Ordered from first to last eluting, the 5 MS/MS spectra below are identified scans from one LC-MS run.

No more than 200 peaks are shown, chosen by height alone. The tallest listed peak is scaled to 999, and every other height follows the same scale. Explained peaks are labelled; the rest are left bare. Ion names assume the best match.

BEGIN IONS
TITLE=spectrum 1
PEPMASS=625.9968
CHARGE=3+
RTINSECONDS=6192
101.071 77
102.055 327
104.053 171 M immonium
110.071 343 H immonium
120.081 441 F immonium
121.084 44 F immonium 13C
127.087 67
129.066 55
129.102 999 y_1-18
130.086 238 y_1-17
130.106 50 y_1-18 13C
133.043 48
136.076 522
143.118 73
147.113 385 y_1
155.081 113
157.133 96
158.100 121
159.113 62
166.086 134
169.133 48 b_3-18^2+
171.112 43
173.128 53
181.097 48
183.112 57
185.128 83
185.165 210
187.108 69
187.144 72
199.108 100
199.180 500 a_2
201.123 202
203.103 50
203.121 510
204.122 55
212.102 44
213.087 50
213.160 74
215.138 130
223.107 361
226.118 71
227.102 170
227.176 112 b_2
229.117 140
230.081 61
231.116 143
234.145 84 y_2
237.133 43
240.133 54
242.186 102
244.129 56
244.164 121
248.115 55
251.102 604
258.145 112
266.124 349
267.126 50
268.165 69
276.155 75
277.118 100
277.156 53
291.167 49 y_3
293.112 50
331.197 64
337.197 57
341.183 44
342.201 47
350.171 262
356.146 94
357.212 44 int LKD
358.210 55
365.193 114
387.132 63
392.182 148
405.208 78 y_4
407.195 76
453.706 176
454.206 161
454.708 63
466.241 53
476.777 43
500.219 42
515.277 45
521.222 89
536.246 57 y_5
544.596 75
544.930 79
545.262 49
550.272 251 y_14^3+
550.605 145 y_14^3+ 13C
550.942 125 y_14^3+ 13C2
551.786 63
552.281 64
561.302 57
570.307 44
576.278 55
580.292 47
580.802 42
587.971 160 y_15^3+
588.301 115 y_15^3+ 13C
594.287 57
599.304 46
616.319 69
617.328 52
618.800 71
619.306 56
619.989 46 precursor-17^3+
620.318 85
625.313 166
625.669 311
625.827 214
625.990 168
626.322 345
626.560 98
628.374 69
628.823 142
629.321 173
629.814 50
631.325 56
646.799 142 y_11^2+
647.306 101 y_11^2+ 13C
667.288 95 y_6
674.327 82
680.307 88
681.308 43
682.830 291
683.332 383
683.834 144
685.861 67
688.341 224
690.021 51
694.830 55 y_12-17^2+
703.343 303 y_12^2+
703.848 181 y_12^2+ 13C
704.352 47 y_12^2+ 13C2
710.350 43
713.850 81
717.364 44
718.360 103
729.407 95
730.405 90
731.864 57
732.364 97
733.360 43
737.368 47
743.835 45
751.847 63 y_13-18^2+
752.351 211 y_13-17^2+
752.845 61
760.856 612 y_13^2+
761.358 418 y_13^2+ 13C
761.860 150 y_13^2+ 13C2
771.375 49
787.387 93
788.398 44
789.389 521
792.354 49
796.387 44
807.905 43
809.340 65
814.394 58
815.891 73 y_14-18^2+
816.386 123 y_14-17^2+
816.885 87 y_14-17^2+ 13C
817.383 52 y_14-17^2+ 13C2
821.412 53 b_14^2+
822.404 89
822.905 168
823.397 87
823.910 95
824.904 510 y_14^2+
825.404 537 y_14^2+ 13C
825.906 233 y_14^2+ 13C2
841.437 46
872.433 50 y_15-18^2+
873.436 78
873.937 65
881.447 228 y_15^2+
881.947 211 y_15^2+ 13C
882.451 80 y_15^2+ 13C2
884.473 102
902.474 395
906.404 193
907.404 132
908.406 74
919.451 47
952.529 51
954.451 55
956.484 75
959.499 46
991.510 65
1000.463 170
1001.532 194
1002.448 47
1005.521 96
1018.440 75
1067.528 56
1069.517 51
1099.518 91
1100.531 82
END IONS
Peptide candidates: {"ILKDIANRFHMMNGSK with an M+1 precursor": "99%"}
Bond coverage: 11 of 15 | Residues the ladder does not order: A6-H10

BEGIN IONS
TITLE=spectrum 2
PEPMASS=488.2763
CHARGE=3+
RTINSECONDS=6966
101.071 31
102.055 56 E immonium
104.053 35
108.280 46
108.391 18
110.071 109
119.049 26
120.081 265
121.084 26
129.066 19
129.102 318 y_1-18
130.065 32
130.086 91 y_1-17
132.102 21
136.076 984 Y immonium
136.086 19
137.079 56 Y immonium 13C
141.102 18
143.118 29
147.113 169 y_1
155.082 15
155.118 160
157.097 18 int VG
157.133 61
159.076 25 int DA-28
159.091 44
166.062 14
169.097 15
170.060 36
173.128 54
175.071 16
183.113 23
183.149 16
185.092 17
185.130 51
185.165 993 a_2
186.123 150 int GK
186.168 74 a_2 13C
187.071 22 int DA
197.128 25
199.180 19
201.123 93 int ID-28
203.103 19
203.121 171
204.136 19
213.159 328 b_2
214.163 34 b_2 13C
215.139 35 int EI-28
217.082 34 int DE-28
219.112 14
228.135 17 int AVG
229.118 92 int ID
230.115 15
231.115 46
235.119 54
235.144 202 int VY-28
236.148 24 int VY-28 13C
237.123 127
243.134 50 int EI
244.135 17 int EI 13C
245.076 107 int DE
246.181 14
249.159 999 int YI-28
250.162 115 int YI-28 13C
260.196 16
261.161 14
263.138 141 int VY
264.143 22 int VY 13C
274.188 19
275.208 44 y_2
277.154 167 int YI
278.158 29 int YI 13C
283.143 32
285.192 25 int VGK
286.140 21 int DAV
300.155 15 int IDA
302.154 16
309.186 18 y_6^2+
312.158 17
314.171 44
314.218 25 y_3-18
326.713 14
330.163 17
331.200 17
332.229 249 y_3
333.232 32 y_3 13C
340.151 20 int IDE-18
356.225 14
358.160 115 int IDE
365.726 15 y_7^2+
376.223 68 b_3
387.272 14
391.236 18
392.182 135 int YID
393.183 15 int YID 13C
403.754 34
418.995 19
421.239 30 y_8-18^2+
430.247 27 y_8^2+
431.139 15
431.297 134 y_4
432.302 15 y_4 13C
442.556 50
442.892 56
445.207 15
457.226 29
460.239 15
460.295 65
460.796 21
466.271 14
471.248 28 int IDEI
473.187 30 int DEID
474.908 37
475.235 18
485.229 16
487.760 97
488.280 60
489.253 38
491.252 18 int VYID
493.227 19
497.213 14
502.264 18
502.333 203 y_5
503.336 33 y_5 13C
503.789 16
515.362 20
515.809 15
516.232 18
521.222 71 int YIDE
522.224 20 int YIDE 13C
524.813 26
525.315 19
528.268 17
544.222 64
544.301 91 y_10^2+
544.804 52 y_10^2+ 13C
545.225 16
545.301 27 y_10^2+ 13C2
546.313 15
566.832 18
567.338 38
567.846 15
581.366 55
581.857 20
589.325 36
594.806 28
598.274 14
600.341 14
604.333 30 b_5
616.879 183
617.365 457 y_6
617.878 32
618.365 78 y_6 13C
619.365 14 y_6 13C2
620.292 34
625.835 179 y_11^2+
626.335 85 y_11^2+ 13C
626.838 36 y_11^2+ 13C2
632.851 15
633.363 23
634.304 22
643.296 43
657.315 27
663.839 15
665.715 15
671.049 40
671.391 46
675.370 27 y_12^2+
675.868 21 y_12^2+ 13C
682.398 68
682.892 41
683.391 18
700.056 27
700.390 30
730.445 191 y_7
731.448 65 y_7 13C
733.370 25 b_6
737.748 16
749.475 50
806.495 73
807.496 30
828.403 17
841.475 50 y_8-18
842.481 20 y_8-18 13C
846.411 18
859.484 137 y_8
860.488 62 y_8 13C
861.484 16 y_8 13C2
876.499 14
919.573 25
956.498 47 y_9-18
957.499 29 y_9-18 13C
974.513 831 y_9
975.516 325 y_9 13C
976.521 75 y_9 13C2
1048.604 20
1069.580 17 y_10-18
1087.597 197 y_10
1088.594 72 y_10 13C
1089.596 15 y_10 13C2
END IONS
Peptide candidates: {"IVYIDEIDAVGKK": "99%"}
Bond coverage: 12 of 12 | Residues the ladder does not order: none

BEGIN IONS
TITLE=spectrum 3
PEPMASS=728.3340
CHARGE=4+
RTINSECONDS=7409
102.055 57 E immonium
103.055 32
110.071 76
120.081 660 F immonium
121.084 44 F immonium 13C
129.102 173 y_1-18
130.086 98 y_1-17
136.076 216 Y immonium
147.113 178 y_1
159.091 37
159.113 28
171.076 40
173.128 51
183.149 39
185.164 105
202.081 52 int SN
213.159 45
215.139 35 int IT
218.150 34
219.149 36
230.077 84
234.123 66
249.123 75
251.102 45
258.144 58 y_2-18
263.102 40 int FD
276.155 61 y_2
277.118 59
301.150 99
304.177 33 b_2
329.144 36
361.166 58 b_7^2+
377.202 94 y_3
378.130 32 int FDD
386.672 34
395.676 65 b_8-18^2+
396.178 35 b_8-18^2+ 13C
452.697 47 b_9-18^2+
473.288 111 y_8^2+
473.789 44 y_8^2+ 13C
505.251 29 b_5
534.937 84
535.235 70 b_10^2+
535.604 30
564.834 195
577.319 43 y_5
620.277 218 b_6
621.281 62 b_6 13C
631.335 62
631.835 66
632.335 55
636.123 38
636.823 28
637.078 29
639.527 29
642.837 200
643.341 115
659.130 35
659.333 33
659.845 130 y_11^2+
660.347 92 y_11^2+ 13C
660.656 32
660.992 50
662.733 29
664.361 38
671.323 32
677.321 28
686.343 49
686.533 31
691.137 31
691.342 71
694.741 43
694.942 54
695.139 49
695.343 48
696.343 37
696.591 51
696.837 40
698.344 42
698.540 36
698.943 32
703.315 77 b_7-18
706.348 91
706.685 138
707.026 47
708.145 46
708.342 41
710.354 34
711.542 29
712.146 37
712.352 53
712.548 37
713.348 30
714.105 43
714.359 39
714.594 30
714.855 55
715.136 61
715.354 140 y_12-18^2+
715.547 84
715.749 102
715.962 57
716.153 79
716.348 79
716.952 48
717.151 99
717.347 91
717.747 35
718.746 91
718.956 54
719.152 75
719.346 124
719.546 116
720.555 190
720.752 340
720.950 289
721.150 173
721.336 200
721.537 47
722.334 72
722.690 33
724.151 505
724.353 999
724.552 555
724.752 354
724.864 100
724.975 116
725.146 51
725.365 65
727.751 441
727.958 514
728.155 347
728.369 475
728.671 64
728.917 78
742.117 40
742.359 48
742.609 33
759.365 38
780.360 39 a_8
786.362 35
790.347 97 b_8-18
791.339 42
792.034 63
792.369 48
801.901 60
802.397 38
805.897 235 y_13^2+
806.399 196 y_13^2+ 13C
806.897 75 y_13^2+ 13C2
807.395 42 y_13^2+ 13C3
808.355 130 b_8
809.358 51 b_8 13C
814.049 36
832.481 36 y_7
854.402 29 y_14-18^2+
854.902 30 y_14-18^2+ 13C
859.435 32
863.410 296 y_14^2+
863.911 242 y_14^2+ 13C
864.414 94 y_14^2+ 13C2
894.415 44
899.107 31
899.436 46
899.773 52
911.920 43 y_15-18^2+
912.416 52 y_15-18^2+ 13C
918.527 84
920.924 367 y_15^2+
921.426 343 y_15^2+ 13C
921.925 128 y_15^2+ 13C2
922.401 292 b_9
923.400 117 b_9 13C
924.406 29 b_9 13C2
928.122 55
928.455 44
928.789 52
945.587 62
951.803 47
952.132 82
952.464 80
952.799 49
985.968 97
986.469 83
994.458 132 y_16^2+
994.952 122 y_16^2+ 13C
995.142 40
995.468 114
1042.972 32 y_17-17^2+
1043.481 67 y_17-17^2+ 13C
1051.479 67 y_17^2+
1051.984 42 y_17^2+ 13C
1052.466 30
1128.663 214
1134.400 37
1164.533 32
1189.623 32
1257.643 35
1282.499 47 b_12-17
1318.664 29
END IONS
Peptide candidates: {"FRGSGDTSNFDDYEEEDIRVSITEK with an M+1 precursor": "99%"}
Bond coverage: 16 of 24 | Residues the ladder does not order: F1-R2, G3-G5, Y13-E14, E15-D17, R19-V20, S21-I22

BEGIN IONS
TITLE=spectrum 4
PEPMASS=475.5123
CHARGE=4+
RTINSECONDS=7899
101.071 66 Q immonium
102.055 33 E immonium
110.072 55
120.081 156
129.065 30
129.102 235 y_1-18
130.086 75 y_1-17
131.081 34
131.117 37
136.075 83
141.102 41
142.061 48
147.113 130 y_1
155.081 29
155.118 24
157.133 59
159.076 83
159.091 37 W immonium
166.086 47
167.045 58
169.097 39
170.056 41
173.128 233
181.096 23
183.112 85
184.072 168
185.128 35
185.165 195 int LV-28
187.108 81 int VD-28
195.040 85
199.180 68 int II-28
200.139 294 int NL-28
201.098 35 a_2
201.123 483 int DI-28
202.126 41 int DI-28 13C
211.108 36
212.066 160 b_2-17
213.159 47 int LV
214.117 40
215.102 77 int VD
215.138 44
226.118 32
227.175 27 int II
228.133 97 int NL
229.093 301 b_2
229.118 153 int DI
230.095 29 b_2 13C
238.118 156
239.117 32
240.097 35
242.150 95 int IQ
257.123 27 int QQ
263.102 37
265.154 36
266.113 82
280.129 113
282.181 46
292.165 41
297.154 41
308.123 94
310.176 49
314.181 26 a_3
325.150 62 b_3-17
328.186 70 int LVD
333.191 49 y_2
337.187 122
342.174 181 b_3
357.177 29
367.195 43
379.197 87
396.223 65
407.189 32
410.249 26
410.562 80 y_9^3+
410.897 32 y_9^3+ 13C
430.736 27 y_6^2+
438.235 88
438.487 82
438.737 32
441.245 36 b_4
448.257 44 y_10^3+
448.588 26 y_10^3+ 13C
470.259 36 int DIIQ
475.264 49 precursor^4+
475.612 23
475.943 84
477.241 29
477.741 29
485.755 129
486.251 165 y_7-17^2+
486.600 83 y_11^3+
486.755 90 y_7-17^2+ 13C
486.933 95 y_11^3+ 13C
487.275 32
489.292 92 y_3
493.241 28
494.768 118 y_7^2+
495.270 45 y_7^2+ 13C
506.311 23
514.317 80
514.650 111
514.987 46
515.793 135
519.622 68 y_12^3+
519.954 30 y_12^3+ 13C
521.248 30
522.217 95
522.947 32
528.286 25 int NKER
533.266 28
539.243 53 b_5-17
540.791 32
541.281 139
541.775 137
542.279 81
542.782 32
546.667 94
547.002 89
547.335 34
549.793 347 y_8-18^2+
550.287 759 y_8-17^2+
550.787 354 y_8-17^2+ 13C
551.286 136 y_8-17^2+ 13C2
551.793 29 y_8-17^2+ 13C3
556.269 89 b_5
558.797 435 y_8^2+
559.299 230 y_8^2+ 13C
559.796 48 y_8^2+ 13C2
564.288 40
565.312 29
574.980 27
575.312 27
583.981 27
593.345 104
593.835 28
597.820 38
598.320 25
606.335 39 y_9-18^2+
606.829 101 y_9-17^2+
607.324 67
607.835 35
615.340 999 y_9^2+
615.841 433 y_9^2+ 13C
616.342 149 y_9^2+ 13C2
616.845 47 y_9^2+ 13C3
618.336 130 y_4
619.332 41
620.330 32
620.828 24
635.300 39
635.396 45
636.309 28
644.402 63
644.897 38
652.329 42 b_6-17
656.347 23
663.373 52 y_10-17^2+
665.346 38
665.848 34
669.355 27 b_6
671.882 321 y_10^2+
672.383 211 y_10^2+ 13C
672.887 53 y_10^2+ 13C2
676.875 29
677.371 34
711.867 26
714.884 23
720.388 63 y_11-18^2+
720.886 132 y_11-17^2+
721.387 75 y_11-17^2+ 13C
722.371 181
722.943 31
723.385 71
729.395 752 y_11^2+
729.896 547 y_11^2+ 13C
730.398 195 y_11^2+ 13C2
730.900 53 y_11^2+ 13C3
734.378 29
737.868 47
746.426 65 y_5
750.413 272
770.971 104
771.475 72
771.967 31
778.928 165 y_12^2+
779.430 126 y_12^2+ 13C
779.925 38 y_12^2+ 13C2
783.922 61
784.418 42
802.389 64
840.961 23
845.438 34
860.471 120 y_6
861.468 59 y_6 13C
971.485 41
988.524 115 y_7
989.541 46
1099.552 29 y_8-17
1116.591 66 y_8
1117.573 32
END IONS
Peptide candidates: {"NNLVDIIQQNKERWK with an M+1 precursor": "99%"}
Bond coverage: 13 of 14 | Residues the ladder does not order: none

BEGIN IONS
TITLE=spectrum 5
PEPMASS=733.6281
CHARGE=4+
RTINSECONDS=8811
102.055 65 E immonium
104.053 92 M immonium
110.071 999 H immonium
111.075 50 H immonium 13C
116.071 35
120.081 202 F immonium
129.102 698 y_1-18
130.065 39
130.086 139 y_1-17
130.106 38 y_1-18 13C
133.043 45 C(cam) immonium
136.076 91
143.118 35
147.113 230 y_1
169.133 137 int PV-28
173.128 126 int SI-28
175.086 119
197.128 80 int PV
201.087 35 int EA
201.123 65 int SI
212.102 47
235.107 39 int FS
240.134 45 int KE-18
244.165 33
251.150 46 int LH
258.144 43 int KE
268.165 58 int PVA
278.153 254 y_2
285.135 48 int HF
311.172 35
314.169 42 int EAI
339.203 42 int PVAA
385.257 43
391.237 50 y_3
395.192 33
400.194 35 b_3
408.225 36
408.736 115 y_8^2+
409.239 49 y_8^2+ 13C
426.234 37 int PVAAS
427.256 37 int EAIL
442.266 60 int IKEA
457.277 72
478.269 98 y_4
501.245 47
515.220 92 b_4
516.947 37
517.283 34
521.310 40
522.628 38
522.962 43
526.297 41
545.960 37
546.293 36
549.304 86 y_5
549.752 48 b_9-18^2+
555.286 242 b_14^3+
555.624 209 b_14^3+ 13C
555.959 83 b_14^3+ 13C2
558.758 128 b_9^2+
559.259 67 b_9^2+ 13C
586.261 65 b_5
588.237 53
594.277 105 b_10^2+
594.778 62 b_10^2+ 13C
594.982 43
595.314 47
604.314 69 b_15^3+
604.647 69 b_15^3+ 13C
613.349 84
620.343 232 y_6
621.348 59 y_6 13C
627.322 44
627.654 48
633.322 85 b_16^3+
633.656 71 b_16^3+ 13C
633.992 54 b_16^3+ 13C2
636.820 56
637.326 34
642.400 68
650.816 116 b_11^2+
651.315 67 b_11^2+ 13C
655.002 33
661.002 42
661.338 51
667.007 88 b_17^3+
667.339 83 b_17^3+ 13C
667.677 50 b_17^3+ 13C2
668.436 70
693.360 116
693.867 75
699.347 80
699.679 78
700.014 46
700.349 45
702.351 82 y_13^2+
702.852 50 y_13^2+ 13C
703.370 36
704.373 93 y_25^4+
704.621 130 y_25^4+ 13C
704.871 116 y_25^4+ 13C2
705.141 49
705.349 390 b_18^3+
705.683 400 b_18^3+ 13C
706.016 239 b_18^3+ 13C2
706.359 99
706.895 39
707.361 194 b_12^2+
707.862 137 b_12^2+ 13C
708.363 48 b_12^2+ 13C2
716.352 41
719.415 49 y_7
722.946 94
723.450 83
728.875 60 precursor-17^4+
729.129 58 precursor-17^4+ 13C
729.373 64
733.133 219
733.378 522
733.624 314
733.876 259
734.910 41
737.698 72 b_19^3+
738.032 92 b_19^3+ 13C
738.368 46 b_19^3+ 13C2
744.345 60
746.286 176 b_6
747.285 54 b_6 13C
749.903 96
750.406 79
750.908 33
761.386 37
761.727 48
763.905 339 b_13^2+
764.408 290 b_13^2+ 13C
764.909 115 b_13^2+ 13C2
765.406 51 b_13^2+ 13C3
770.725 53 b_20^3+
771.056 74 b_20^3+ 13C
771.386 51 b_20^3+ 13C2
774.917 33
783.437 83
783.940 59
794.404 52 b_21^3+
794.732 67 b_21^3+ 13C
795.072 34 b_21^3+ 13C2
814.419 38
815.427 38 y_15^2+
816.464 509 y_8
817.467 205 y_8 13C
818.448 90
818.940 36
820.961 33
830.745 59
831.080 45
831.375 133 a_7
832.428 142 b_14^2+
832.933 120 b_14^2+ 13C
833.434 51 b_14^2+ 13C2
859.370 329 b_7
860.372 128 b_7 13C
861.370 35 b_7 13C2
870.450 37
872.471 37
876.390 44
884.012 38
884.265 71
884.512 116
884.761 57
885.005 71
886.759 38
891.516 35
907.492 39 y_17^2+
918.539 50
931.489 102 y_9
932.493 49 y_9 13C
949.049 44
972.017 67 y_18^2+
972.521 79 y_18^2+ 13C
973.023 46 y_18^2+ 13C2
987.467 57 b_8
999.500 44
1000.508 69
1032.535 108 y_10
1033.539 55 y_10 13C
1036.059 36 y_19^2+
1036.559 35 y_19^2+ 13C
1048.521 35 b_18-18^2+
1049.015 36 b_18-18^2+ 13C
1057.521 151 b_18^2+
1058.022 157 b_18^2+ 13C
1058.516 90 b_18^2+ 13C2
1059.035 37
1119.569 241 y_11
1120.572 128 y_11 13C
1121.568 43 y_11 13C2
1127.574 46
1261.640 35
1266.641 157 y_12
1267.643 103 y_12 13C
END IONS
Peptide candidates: {"DQRDAC(cam)IKEAILLHFSTDPVAASIMK with an M+2 precursor": "99%"}
Bond coverage: 24 of 25 | Residues the ladder does not order: Q2-R3

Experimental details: Origin (species): Homo sapiens. Sample conditions: material: brain; extract: sarkosyl-insoluble fraction; method: label-free LC-MS/MS, Q Exactive Plus. Cleaved with trypsin. The data were collected using HCD fragmentation.